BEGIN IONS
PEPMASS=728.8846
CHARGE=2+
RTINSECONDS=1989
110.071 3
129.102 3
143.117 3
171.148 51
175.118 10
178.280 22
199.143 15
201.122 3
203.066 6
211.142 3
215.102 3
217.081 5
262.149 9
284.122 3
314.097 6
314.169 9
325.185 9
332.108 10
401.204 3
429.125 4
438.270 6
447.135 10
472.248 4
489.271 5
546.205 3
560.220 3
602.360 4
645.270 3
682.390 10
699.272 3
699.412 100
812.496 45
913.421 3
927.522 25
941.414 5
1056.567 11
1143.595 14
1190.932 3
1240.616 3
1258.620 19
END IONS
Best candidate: VVDSEDLPLNISR, 75% or VVDSEDIPLNLSR, 20%
The sequence fits with Ile and with Leu.
Labelled peaks, taking the likeliest candidate: 175.118 y1, 262.149 y2, 489.271 y4, 602.360 y5, 699.412 y6, 812.496 y7, 927.522 y8, 1056.567 y9, 1143.595 y10, 1258.620 y11, 199.143 b2, 314.169 b3, 401.204 b4, 645.270 b6, 472.248 y4-NH3, 682.390 y6-NH3, 1240.616 y11-H2O, 171.148 a2, 201.122 int IS, 203.066 int DS, 211.142 int LP, 215.102 int VD, 217.081 int SE, 314.097 int DSE-H2O, 325.185 int PLN, 332.108 int DSE, 438.270 int LPLN, 447.135 int DSED

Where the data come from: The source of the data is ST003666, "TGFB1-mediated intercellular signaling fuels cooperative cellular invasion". The sample was obtained from Homo sapiens. Digestion of the proteins employed trypsin. Note that the data were acquired on Thermo Orbitrap Fusion Lumos Tribrid with HCD fragmentation.